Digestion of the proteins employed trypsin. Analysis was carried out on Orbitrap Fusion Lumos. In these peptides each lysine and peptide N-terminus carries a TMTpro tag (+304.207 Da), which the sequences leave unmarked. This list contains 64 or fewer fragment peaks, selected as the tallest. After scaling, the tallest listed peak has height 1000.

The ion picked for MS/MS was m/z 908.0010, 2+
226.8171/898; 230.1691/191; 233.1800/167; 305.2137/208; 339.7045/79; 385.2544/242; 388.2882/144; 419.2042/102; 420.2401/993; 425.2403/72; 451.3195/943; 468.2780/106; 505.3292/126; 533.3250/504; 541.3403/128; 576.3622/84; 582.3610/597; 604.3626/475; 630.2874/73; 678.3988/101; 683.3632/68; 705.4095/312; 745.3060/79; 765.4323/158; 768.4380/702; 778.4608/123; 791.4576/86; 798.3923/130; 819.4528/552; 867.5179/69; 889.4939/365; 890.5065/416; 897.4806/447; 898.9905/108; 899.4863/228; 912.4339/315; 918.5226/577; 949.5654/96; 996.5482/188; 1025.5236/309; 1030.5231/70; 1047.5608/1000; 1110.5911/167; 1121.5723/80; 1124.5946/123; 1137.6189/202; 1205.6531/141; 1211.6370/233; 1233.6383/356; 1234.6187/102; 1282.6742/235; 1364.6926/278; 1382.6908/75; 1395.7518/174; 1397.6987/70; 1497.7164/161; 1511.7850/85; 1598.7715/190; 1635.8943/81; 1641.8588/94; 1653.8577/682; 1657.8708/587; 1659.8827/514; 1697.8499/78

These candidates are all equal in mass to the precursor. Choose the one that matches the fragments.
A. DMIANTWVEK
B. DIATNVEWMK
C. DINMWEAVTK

DIATNVEWMK, candidate B. How many b and y ions match? 4 for A, 18 for B and 6 for C.

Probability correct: 0.99
Fragment assignments:
cleaved tag: 305.2137
b1: 420.2401
y1: 451.3195
a2: 505.3292
b2: 533.3250
a3: 576.3622
y2: 582.3610
b3: 604.3626
b4: 705.4095
y3: 768.4380
a5: 791.4576
b5: 819.4528
y4: 897.4806
precursor-H2O 2+: 898.9905
precursor-NH3 2+: 899.4863
b6: 918.5226
y5: 996.5482
b7: 1047.5608
y6: 1110.5911
a8: 1205.6531
y7: 1211.6370
b8: 1233.6383
y8: 1282.6742
b9: 1364.6926
y9: 1395.7518